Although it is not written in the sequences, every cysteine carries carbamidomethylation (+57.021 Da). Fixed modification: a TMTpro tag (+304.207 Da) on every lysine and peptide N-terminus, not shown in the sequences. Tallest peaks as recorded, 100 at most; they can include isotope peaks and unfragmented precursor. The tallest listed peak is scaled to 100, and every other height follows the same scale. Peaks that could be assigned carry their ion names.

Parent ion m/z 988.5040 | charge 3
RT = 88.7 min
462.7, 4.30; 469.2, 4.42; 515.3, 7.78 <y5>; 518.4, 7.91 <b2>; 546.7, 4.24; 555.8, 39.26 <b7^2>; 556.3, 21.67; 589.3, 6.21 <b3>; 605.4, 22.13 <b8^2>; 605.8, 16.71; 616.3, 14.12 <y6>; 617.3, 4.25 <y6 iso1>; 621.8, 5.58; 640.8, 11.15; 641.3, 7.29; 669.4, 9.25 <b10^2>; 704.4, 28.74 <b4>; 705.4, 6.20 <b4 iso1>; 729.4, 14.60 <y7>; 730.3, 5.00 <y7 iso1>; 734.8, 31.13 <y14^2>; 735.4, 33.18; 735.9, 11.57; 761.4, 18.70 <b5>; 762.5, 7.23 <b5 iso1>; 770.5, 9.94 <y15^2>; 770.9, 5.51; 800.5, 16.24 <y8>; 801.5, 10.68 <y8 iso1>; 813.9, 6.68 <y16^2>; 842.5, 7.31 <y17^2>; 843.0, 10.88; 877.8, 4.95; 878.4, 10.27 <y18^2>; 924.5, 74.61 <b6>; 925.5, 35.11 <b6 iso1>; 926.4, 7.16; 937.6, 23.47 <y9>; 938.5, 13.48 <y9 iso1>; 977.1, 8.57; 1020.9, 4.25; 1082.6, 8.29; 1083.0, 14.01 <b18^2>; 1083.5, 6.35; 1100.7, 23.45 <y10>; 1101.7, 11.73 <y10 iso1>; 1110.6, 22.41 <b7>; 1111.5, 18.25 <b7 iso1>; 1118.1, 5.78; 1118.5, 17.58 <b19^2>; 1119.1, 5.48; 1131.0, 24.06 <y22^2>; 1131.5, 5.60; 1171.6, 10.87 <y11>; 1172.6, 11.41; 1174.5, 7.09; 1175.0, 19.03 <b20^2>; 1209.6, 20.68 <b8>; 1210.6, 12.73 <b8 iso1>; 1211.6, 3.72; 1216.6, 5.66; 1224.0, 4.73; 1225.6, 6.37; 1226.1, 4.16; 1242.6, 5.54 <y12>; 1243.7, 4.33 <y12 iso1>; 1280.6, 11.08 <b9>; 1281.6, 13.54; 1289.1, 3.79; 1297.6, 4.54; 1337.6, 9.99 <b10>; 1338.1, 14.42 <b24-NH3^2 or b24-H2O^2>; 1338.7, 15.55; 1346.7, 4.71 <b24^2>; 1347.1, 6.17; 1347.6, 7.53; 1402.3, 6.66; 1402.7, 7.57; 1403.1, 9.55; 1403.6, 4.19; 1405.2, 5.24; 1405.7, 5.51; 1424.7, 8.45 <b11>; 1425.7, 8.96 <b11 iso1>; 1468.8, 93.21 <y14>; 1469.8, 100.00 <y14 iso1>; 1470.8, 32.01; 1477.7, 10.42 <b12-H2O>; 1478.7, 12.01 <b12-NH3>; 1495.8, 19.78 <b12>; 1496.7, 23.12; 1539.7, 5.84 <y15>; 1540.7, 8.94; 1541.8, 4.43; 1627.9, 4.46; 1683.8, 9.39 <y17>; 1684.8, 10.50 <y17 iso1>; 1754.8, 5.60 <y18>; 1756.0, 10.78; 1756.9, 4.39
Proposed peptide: NVADGYWVAGSAPEAAYHALTGSVPR, 0.99
Modifications: only the fixed ones; Theoretical neutral mass: 2962.4898 Da; Error: +0.1 ppm; Matched intensity: 70%; Bond coverage: 20 of 25; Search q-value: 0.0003; Source protein: Uncharacterized protein (KY5_0694c, A0A291Q287); Protein positions: 174-199; Protein's organism: Streptomyces formicae; Observed mass: 2962.490 Da

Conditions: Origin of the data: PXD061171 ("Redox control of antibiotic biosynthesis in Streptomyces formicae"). Taxonomy: Streptomyces formicae. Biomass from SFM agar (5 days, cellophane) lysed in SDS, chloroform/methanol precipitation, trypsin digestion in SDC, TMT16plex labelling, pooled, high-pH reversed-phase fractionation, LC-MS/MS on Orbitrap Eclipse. Sample details: material: whole-cell biomass; medium: SFM agar; time: 5 days growth. The digesting enzyme was trypsin. The measurements used Orbitrap Eclipse as the mass spectrometer and CID for fragmentation. MS2 resolution: low (0.5 m/z tolerance).